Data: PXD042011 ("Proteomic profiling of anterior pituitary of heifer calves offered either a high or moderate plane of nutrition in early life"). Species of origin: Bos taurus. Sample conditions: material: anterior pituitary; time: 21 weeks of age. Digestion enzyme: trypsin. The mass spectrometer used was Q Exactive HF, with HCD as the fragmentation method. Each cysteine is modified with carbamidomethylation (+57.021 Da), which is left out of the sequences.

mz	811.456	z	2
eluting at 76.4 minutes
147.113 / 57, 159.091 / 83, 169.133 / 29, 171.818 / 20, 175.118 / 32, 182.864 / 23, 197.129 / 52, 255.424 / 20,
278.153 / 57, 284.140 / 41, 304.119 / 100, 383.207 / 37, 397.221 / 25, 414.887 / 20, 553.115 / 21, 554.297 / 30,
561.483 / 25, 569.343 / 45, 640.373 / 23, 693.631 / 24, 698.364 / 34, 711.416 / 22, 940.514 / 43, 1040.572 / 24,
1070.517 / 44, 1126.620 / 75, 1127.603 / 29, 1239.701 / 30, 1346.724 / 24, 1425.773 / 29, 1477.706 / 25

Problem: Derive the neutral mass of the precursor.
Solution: 1620.897 Da, where the mass equals 2 times (m/z − 1.00728).

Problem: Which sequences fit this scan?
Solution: VPWLSVQTAAPSPLR
Certainty: high, 99%

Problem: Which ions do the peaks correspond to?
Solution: 175.118 y1 +R, 569.343 y5, 640.373 y6 +A, 711.416 y7 +A, 940.514 y9 +QT, 1126.620 y11 +SV, 1239.701 y12 +L, 1425.773 y13 +W, 197.129 b2 +VP, 383.207 b3 +W, 169.133 a2, 284.140 int. PW, 397.221 int. PWL, 159.091 immonium W

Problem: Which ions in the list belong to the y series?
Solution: y1, y5, y6, y7, y9, y11, y12 and y13.

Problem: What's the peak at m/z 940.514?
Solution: m/z 940.514 is y9: the last 9 residues (QTAAPSPLR), charge 1+.